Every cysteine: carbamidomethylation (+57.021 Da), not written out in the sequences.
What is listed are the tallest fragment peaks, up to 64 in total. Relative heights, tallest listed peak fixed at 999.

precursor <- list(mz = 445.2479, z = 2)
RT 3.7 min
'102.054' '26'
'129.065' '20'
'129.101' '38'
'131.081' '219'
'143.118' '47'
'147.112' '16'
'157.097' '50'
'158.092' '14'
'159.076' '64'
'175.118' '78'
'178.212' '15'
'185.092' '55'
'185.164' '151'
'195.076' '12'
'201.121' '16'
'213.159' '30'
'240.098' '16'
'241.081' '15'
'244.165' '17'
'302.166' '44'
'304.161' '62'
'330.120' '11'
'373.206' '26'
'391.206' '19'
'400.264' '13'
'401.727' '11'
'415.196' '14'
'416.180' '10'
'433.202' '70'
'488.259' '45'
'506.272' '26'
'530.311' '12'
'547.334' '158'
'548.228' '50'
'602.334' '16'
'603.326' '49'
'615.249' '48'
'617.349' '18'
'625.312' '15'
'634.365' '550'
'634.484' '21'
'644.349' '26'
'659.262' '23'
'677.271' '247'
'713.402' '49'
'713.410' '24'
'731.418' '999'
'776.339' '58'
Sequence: SAPSFRPK
ID confidence: almost certain, 99%
Could also be: none close
Mods: none | Elemental formula: C40H64N12O11 | Precursor error: -0.6 ppm | Matched intensity: 63% | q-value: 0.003 | Neutral mass: 888.481 Da
Fragment ions:
mz,ion
129.101,y1-18
131.081,a2
147.112,y1
157.097,int. PS-28
159.076,b2
185.092,int. PS
244.165,y2
391.206,int. SFR
400.264,y3
401.727,y7^2
488.259,int. PSFR
530.311,y4-17
547.334,y4
634.365,y5
713.410,y6-18
731.418,y6

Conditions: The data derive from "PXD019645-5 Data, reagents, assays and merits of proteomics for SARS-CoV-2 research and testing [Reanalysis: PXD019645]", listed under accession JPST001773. Protease: trypsin. Mass spectrometer used: Orbitrap Fusion Lumos.